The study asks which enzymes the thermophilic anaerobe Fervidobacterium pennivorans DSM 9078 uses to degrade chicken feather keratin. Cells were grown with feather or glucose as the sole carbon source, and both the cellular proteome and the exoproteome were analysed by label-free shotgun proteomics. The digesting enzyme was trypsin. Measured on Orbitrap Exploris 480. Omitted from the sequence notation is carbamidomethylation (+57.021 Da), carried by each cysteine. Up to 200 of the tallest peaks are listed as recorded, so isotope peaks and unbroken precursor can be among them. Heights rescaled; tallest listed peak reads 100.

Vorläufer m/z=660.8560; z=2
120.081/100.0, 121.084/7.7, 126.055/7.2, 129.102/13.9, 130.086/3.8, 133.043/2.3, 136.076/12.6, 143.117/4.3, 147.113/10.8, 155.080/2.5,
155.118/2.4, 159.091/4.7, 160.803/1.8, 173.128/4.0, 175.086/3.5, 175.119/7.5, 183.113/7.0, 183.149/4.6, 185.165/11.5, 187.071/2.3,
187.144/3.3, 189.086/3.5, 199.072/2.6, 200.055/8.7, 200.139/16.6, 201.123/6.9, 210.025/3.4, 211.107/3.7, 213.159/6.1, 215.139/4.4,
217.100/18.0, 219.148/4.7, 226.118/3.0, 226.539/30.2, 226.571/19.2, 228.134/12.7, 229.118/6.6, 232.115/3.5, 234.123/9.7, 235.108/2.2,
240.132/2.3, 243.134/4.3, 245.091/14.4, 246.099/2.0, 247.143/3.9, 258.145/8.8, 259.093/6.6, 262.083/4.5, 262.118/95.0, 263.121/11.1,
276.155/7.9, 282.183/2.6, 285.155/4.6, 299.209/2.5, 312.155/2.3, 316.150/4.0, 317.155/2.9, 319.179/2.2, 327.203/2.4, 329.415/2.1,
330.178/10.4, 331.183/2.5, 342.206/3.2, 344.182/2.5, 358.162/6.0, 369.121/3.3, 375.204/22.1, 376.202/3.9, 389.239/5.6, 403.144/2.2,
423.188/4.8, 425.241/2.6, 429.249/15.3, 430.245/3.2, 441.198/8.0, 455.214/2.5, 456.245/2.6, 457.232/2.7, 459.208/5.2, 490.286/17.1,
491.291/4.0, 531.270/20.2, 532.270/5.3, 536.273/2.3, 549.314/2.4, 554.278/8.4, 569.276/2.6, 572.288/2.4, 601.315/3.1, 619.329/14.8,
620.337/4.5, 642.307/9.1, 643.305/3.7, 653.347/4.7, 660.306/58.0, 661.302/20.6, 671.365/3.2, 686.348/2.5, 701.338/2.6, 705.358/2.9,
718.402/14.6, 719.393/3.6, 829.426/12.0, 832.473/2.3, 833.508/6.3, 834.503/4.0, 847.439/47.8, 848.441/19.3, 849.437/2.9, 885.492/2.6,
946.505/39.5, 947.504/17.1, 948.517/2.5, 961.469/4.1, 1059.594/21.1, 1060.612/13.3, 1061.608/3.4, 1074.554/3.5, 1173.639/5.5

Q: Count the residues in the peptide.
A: Length: 11 residues.

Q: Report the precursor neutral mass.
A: Multiplying (m/z − 1.00728) by 2 gives a neutral mass of 1319.697 Da.

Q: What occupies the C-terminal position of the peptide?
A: The residue is lysine (K).

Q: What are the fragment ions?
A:
- y1 +K, 147.113
- y2 +E, 276.155
- y3 +L, 389.239
- y4 +T, 490.286
- y5 +E, 619.329
- y6 +V, 718.402
- y7 +E, 847.439
- y8 +V, 946.505
- y9 +L, 1059.594
- y10 +N, 1173.639
- b2 +FN, 262.118
- b3 +L, 375.204
- y1-H2O, 129.102
- y1-NH3, 130.086
- y2-H2O, 258.145
- y5-H2O, 601.315
- y7-H2O, 829.426
- b2-NH3, 245.091
- a2, 234.123
- int. LV-CO, 185.165
- int. TL-CO, 187.144
- int. NL-CO, 200.139
- int. VE-CO, 201.123
- int. VE-H2O, 211.107
- int. LV, 213.159
- int. TL, 215.139
- int. NL, 228.134
- int. VE, 229.118
- int. LE, 243.134
- int. NLV, 327.203
- int. ETL, 344.182
- int. EVE, 358.162
- int. NLVE, 456.245
- int. VEVE, 457.232
- int. EVET, 459.208
- imm(F), 120.081
- imm(F) isotope, 121.084
- b2 isotope, 263.121
- y4 isotope, 491.291
- y5 isotope, 620.337
- y7 isotope, 848.441
- y7 2nd isotope, 849.437
- y8 isotope, 947.504

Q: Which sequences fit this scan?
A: FNLVEVETLEK
Probability: 0.99

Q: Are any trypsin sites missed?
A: Missed cleavages: none.

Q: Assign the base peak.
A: That's imm(F) at m/z 120.081, in other words the immonium ion of phenylalanine.

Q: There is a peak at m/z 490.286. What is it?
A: m/z 490.286 is assigned as y4, that is, the last 4 residues (TLEK), charge 1+.

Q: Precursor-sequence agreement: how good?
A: The error is +0.1 ppm relative to the theoretical m/z of 660.8559.